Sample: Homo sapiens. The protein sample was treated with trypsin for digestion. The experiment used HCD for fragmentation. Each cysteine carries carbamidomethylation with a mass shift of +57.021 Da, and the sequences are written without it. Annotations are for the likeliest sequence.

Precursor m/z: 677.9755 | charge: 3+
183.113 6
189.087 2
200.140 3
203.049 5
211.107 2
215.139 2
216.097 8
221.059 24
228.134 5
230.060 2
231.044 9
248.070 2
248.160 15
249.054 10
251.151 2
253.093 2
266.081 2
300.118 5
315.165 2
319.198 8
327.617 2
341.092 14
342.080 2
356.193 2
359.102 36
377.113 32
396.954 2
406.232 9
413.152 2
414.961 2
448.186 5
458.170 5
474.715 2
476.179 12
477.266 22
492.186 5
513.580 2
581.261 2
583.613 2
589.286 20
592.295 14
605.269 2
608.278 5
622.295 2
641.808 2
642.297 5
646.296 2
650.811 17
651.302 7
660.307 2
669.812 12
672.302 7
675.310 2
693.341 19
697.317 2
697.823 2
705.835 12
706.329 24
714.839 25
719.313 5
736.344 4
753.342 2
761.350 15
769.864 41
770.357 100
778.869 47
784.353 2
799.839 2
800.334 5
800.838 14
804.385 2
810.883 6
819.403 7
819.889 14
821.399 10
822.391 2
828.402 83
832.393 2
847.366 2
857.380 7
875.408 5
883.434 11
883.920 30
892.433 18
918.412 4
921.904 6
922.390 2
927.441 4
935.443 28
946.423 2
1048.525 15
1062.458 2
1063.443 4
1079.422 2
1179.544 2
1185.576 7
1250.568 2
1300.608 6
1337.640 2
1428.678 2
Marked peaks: 248.160 = y2 +TK, 319.198 = y3 +A, 406.232 = y4 +S, 477.266 = y5 +A, 592.295 = y6 +D, 693.341 = y7 +T, 821.399 = y8 +Q, 935.443 = y9 +N, 1048.525 = y10 +L, 1185.576 = y11 +H, 1300.608 = y12 +D, 650.811 = y12(2+), 1428.678 = y13 +Q, 714.839 = y13(2+), 778.869 = y14(2+) +Q, 828.402 = y15(2+) +V, 248.070 = b2 +CS, 377.113 = b3 +Q[Deamidated], 476.179 = b4 +V, 918.412 = y9-17, 641.808 = y12-18(2+), 642.297 = y12-17(2+), 705.835 = y13-18(2+), 706.329 = y13-17(2+), 769.864 = y14-18(2+), 770.357 = y14-17(2+), 819.403 = y15-18(2+), 819.889 = y15-17(2+), 883.920 = y16-18(2+), 927.441 = y17-18(2+), 230.060 = b2-18, 359.102 = b3-18, 458.170 = b4-18, 448.186 = a4, 672.302 = precursor-17(3+), 200.140 = internal VQ-28, 228.134 = internal VQ, 251.151 = internal HL, 253.093 = internal DH, 356.193 = internal VQQ
Shortlist:
  CSQ[Deamidated]VQQDHLNQTDASATK, confident, 99%
Modifications: deamidation on Q3
Molecular formula: C80H130N26O34S
Theoretical neutral mass: 2030.8963 Da
Mass error: +4.1 ppm
Cleavages seen: 15 of 17
Taxon: Homo sapiens
Order taken from the database: C1-S2, T17-K18